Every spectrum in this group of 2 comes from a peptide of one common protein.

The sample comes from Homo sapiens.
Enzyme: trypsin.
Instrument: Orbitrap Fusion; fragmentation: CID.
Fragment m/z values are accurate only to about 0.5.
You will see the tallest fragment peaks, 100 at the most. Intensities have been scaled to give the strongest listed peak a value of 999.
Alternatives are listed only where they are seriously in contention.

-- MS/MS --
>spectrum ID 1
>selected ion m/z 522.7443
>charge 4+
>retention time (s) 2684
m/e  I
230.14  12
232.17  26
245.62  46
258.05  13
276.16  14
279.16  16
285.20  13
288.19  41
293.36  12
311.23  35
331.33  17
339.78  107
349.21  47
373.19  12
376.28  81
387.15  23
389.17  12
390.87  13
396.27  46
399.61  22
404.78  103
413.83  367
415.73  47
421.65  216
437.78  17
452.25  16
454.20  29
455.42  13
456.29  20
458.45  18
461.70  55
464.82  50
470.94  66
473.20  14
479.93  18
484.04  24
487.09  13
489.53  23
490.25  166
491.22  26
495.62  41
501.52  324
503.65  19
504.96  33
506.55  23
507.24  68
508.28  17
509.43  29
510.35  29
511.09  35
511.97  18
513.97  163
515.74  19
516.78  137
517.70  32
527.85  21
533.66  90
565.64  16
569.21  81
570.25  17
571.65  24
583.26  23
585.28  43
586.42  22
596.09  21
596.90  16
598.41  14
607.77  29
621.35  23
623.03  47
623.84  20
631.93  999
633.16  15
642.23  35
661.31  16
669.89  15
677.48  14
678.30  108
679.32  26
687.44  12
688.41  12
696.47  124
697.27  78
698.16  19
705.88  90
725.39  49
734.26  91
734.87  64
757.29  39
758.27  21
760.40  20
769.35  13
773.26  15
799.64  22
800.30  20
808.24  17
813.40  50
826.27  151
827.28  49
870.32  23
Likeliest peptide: HSQTDQEPMC[Carbamidomethyl]PVGMNK[TMT6plex]
Assignment confidence: 99%
What each peak is:
* 376.28 = y1
* 490.25 = y2
* 621.35 = y3
* 678.30 = y4
* 339.78 = y4++
* 583.26 = y8++
* 631.93 = y9++
* 696.47 = y10++
* 454.20 = b4
* 569.21 = b5
* 826.27 = b7
* 413.83 = b7++
* 607.77 = b10++
* 705.88 = b12++
* 734.26 = b13++
* 491.22 = y2 isotope
* 570.25 = b5 isotope
* 827.28 = b7 isotope

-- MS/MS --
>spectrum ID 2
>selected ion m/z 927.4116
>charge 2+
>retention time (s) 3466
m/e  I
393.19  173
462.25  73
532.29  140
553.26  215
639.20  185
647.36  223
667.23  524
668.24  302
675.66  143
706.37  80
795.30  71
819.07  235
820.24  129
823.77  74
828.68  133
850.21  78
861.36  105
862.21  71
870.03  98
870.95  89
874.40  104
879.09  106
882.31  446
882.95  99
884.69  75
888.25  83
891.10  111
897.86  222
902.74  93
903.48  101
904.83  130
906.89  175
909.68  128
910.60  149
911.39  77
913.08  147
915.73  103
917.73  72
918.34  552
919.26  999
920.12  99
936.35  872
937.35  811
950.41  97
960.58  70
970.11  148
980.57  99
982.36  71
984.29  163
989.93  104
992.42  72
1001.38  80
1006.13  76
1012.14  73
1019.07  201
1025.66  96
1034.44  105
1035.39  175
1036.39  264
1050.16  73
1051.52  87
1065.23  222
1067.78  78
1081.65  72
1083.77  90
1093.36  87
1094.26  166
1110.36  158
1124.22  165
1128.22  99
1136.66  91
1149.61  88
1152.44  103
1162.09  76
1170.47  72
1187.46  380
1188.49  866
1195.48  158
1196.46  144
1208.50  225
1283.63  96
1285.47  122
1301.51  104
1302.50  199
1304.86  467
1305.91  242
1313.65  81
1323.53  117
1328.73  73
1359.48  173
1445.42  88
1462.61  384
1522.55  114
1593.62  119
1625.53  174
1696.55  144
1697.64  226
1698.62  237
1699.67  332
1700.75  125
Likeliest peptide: [TMT6plex]-YC[Carbamidomethyl]NPGDVC[Carbamidomethyl]YYASR
Assignment confidence: 99%
What each peak is:
* 1187.46 = y10
* 1301.51 = y11
* 393.19 = b1
* 553.26 = b2
* 667.23 = b3
* 936.35 = b6
* 1035.39 = b7
* 1195.48 = b8
* 1170.47 = y10-NH3
* 639.20 = a3
* 668.24 = b3 isotope
* 1196.46 = b8 isotope

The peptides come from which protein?
Collagen alpha-2(IV) chain (COL4A2, P08572).